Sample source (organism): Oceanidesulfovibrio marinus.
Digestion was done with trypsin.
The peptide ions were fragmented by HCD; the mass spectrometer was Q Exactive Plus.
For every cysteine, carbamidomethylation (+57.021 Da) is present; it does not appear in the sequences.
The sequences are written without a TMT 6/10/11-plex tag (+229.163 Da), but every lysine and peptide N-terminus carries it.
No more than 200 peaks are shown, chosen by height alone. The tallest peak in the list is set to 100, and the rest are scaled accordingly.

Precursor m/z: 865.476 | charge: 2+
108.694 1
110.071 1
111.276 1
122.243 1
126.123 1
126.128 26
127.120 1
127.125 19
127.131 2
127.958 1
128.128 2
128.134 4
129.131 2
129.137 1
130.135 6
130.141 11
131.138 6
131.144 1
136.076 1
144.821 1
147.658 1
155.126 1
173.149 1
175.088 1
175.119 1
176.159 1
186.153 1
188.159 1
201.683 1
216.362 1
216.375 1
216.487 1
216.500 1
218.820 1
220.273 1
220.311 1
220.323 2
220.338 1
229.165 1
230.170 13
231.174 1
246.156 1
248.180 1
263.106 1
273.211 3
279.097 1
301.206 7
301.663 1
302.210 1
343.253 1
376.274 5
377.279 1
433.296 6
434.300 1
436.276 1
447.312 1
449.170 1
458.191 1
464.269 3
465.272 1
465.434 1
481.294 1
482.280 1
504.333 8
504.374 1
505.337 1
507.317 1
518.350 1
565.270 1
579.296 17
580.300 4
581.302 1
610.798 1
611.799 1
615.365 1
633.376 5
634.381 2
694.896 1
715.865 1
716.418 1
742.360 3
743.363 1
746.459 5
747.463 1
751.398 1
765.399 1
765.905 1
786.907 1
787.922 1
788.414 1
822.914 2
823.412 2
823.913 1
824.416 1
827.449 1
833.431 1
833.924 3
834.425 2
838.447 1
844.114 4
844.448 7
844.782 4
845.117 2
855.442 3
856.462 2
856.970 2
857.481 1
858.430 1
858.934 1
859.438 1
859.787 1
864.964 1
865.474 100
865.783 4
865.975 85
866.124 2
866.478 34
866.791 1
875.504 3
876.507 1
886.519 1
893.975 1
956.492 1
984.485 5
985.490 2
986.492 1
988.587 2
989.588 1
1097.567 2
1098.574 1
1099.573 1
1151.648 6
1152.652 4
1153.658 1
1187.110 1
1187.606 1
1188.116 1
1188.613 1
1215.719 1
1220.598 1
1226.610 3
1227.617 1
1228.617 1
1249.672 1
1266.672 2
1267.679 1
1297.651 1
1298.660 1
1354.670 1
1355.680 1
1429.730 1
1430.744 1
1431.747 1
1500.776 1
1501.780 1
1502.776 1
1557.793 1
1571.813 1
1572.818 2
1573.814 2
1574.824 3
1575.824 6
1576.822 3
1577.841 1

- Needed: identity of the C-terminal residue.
  Lysine (K)

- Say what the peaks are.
  126.123 -> reporter | 126.128 -> reporter | 127.120 -> reporter | 127.125 -> reporter | 127.131 -> reporter | 128.128 -> reporter | 128.134 -> reporter | 129.131 -> reporter | 129.137 -> reporter | 130.135 -> reporter | 130.141 -> reporter | 131.138 -> reporter | 131.144 -> reporter | 136.076 -> Y immonium | 230.170 -> tag ion | 231.174 -> tag ion 13C | 273.211 -> a1+ | 279.097 -> YD internal | 301.206 -> b1+ | 302.210 -> b1+ 13C | 376.274 -> y1+ | 377.279 -> y1+ 13C | 433.296 -> y2+ | 434.300 -> y2+ 13C | 436.276 -> a2+ | 464.269 -> b2+ | 465.272 -> b2+ 13C | 504.333 -> y3+ | 505.337 -> y3+ 13C | 579.296 -> b3+ | 580.300 -> b3+ 13C | 581.302 -> b3+ 13C2 | 615.365 -> y4-H2O+ | 633.376 -> y4+ | 634.381 -> y4+ 13C | 742.360 -> b4+ | 743.363 -> b4+ 13C | 746.459 -> y5+ | 747.463 -> y5+ 13C | 827.449 -> a5+ | 855.442 -> b5+ | 856.462 -> precursor-H2O++ | 856.970 -> precursor-H2O++ 13C | 865.474 -> precursor++ | 865.975 -> precursor++ 13C | 866.478 -> precursor++ 13C2 | 875.504 -> y6+ | 876.507 -> y6+ 13C | 956.492 -> a6+ | 984.485 -> b6+ | 985.490 -> b6+ 13C | 986.492 -> b6+ 13C2 | 988.587 -> y7+ | 989.588 -> y7+ 13C | 1097.567 -> b7+ | 1098.574 -> b7+ 13C | 1099.573 -> b7+ 13C2 | 1151.648 -> y8+ | 1152.652 -> y8+ 13C | 1153.658 -> y8+ 13C2 | 1226.610 -> b8+ | 1227.617 -> b8+ 13C | 1228.617 -> b8+ 13C2 | 1266.672 -> y9+ | 1267.679 -> y9+ 13C | 1297.651 -> b9+ | 1298.660 -> b9+ 13C | 1354.670 -> b10+ | 1355.680 -> b10+ 13C | 1429.730 -> y10+ | 1430.744 -> y10+ 13C | 1431.747 -> y10+ 13C2

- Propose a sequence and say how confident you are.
  AYDYLEIEAGK
Certainty: secure, 99%

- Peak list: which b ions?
  b1, b2, b3, b4, b5, b6, b7, b8, b9 and b10.

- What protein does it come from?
  Tetratricopeptide repeat-containing protein (E8L03_15715, A0ABX6NJ99), residues 348 to 358 (not unique: other genes encoding it, 1).

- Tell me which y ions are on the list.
  y1, y2, y3, y4, y5, y6, y7, y8, y9 and y10.

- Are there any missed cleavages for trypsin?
  It has none.